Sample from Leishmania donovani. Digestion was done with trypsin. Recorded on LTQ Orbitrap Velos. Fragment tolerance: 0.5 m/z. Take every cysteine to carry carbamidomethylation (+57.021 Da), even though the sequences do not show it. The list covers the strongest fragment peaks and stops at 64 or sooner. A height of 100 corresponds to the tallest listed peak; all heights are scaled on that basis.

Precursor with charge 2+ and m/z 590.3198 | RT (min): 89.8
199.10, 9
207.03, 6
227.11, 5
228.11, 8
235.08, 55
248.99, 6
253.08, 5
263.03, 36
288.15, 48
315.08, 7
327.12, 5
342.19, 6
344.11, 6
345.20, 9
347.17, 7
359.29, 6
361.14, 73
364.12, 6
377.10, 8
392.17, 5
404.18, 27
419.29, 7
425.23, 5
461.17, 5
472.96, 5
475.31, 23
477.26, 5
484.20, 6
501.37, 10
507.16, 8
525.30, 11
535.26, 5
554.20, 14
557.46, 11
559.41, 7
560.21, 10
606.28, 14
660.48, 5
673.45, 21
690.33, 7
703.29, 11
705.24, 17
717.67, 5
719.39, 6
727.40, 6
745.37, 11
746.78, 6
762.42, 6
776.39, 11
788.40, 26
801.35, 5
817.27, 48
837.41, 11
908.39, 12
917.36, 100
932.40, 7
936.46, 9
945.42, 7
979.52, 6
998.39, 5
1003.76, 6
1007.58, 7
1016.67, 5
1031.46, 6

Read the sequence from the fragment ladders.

Precursor at m/z 590.3198 and 2+, hence neutral mass 1178.625 Da.

y series, read from the C-terminus, beginning at water plus a proton (19.018):
y(n) 347.17: +328.15 = a gap of unknown composition
y(n) 404.18: +57.01 = G
y(n) 475.31: +71.13 = A
y(n) 673.45: +198.14 = possibly P + T, or V + V
y(n) 788.40: +114.95 = D
y(n) 917.36: +128.96 = E
The whole peptide (MH+) lies 262.27 above the last y ion, matching possibly D + F, or D + M(+15.99), or M + M, or V + Y

b series, reading in from the N-terminus, initial value a proton (1.007):
b2 263.03: +262.02 = possibly D + F, or D + M(+15.99), or M + M, or V + Y
b3 392.17: +129.14 = E
b4 507.16: +114.99 = D
b5 606.28: +99.12 = V
b6 705.24: +98.96 = V
b7 776.39: +71.15 = A
b(n) 932.40: +156.01 = possibly R, or G + V
Interval from the last b ion to the full peptide (MH+ less H2O): 229.22 = possibly D + N, or K/Q + T

b 932.40 plus y 347.17 differs from the neutral mass plus two protons by 98.93 = V

Combined: {262.02}EDVVAGV{229.22}. These steps give only the mass of each gap.

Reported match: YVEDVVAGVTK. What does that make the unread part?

262.02 = YV (calculated 262.132)
229.22 = TK (calculated 229.143)
The whole peptide comes to 1178.618 Da, against 1178.625 measured.

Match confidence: 99%
Marked peaks: 235.08 (a(2)+), 263.03 (b(2)+), 288.15 (y(6)++), 347.17 (y(3)+), 364.12 (a(3)+), 392.17 (b(3)+), 404.18 (y(4)+), 475.31 (y(5)+), 507.16 (b(4)+), 606.28 (b(5)+), 673.45 (y(7)+), 705.24 (b(6)+), 776.39 (b(7)+), 788.40 (y(8)+), 917.36 (y(9)+), 932.40 (b(9)+)